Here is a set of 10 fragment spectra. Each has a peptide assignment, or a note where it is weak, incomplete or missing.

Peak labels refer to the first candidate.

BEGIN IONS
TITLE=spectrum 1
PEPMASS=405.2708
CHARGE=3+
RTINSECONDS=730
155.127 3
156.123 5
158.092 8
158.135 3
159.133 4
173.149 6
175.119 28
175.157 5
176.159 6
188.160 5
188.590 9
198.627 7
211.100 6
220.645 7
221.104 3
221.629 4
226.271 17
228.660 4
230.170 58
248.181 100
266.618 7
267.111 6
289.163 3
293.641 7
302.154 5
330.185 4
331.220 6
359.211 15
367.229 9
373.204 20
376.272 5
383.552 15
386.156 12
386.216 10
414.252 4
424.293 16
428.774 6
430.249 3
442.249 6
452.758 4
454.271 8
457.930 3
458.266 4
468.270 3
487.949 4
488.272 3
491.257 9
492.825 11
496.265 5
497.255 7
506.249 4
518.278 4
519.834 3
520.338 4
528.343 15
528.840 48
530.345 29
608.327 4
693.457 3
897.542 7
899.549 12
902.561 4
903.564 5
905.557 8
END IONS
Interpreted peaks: no ion series assigned
Assignment: not identified

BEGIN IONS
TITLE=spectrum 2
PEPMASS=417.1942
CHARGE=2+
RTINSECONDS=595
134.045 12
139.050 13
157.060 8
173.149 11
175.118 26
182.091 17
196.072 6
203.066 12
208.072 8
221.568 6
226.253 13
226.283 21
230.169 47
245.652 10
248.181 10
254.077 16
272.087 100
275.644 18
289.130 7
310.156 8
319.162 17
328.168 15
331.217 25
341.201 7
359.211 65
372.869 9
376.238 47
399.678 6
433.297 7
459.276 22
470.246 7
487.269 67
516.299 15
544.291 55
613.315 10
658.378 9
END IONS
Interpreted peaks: no ion series assigned
Assignment: no peptide assigned

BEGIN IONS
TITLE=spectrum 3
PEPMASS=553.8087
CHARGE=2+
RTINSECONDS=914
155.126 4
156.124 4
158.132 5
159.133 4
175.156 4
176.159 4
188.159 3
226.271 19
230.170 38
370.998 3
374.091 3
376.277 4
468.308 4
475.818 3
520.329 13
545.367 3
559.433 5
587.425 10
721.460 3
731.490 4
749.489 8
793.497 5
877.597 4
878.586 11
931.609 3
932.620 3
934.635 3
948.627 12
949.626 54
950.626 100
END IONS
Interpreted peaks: no ion series assigned
Assignment: unassigned

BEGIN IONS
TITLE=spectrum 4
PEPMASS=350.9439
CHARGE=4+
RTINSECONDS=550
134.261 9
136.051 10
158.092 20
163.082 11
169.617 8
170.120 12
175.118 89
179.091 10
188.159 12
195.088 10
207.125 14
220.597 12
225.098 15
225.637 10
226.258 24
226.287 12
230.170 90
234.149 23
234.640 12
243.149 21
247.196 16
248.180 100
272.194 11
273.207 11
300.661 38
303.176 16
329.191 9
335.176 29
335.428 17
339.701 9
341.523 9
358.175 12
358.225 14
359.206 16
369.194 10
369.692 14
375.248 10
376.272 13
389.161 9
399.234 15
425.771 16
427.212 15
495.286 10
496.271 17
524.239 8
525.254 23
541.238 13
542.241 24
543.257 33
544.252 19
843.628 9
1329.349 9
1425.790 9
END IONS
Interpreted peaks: no ion series assigned
Assignment: unidentified

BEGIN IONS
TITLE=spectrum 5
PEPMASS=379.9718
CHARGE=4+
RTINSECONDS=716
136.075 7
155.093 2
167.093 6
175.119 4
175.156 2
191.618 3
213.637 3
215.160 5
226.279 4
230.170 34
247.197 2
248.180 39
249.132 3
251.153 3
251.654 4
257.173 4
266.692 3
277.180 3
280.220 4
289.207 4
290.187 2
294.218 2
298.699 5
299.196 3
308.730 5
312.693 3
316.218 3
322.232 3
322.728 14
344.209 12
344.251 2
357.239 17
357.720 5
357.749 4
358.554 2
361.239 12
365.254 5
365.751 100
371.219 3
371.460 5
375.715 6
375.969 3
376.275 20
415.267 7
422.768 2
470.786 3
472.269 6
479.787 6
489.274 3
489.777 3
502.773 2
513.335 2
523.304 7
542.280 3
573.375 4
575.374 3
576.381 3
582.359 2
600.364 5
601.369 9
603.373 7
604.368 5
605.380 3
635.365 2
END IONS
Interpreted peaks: no ion series assigned
Assignment: no confident match

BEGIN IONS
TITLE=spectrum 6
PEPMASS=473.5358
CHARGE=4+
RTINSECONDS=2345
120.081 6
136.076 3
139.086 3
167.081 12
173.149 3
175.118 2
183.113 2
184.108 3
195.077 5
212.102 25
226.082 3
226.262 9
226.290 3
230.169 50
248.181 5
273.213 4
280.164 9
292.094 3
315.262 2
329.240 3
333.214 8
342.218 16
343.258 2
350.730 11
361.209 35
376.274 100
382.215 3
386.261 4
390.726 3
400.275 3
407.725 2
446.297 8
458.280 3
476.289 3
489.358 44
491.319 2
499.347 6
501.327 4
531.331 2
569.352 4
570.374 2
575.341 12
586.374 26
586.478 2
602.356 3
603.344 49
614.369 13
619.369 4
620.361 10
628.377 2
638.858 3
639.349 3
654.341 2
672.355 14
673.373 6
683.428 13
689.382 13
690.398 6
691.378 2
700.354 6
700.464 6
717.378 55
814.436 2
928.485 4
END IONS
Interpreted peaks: no ion series assigned
Assignment: no peptide assigned

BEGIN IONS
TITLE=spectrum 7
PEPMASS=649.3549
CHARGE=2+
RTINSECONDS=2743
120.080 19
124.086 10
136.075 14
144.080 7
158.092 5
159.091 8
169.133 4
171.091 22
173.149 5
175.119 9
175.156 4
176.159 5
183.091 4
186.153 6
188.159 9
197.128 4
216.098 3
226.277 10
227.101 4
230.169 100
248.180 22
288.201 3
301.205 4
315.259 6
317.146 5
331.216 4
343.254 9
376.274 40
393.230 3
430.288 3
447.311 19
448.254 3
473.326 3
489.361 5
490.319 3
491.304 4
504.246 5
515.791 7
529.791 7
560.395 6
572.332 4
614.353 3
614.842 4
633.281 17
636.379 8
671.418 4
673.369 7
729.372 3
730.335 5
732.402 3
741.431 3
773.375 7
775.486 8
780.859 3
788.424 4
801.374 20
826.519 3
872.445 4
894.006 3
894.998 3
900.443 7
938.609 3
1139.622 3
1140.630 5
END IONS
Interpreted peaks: no ion series assigned
Assignment: no confident match

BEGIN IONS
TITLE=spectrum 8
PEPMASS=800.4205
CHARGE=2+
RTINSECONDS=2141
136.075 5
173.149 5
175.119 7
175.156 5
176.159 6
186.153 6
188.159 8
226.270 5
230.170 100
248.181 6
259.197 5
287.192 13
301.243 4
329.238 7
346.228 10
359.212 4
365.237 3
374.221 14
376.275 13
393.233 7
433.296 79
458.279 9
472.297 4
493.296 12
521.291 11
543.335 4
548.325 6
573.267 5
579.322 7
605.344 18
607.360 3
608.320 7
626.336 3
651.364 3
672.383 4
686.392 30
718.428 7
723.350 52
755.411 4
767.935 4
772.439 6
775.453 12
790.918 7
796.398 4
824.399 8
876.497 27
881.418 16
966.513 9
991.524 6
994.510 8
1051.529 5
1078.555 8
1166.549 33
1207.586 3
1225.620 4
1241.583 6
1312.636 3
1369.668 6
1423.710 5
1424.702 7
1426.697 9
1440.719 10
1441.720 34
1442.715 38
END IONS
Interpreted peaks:
376.28	y1
433.30	y2
548.33	y3
605.34	y4
718.43	y5
775.45	y6
876.50	y7
991.52	y8
1078.56	y9
1225.62	y10
287.19	b1
374.22	b2
521.29	b3
608.32	b4
723.35	b5
824.40	b6
881.42	b7
994.51	b8
1051.53	b9
1166.55	b10
259.20	a1
346.23	a2
493.30	a3
796.40	a6
966.51	a8
790.92	precursor-H2O++
230.17	whole tag
Assignment: [TMT6plex]-GSFSDTGLGDGK[TMT6plex] picked at isotope +1
Estimated confidence: highly likely
Other candidates: none close
Calculated monoisotopic mass: 1597.8353 Da; Bond coverage: 11 of 11

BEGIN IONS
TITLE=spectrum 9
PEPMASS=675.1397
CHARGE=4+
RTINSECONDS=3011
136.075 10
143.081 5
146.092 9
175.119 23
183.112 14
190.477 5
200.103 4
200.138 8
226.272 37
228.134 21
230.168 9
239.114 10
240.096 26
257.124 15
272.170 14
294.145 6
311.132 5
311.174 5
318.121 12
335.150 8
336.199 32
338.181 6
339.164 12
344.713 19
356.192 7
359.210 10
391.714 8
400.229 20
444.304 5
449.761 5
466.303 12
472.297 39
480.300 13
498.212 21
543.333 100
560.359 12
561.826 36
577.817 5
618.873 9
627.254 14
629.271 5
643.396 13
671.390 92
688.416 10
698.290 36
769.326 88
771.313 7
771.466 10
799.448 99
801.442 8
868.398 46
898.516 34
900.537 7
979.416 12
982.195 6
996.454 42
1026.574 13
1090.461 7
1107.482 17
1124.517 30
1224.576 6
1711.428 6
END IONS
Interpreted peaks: no ion series assigned
Assignment: unidentified

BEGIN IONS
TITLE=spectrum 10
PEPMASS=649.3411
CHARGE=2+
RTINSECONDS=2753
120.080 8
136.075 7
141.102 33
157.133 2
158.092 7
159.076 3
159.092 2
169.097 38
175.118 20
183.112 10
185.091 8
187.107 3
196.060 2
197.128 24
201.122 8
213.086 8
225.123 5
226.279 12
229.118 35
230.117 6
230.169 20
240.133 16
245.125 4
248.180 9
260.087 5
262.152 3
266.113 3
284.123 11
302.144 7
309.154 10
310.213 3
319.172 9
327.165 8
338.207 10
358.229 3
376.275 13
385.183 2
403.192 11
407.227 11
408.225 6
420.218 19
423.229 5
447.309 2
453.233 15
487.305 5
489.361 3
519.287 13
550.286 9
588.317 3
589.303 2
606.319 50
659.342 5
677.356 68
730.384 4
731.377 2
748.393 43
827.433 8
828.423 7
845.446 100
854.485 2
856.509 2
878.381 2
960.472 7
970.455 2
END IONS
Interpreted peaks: no ion series assigned
Assignment: not identified

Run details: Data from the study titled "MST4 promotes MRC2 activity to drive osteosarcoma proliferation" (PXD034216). The analysed material came from Homo sapiens. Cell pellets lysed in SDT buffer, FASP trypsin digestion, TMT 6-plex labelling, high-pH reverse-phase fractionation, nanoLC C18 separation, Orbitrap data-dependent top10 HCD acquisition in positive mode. Sample details: strain: SaOS-2; material: osteosarcoma cells; tmt mix: MST4 overexpression and empty vector control, three replicates each. The digesting enzyme was trypsin. Measured on Orbitrap Fusion (HCD).